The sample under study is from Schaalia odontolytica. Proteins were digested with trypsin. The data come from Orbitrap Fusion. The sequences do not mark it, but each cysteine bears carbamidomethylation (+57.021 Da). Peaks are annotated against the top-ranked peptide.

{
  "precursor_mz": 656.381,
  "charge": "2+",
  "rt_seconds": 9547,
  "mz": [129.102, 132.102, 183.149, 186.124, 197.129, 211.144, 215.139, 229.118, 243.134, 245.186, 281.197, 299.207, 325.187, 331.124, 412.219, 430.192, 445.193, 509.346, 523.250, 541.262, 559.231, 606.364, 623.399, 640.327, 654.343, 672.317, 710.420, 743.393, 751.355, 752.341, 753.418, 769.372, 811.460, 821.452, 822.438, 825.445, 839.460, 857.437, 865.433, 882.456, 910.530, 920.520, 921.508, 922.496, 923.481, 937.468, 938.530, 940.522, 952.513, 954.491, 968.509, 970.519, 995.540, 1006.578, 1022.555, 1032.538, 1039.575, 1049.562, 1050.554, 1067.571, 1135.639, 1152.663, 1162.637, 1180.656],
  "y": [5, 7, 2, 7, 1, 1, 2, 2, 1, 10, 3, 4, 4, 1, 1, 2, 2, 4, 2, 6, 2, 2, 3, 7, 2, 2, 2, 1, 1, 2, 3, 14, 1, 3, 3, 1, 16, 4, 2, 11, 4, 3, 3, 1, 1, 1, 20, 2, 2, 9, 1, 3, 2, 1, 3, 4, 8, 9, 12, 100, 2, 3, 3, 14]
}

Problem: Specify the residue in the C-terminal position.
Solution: L/I (leucine or isoleucine).

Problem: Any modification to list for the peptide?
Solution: The answer is no.

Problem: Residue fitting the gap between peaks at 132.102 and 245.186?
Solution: The separation is 113.084, consistent with leucine or isoleucine (L/I) at residue mass 113.084.

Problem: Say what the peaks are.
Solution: 132.10 = y1 +L; 245.19 = y2 +I; 186.12 = b2 +GK; 299.21 = b3 +L; 509.35 = b5 +PI; 710.42 = b7 +NS; 839.46 = b8 +E; 938.53 = b9 +V; 1067.57 = b10 +E; 1180.66 = b11 +I; 995.54 = y9-H2O; 281.20 = b3-H2O; 606.36 = b6-NH3; 821.45 = b8-H2O; 822.44 = b8-NH3; 920.52 = b9-H2O; 921.51 = b9-NH3; 1049.56 = b10-H2O; 1050.55 = b10-NH3; 1162.64 = b11-H2O; 910.53 = a9; 1039.58 = a10; 1152.66 = a11; 183.15 = internal LP-CO; 211.14 = internal LP; 215.14 = internal EI-CO; 229.12 = internal EV; 243.13 = internal EI; 325.19 = internal PIN; 331.12 = internal NSE; 412.22 = internal PINS; 430.19 = internal NSEV; 445.19 = internal SEVE; 541.26 = internal PINSE; 640.33 = internal PINSEV

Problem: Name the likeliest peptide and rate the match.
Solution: GKLPINSEVEIL (0.99)

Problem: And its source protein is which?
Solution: Elongation factor Tu (tuf, A0A6N2SEV4), residues 237 to 248.

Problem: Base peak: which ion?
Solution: The signal at m/z 1067.571 corresponds to b10, namely the first 10 residues (GKLPINSEVE), charge 1+.

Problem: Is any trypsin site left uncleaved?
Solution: 1 in total, after K2.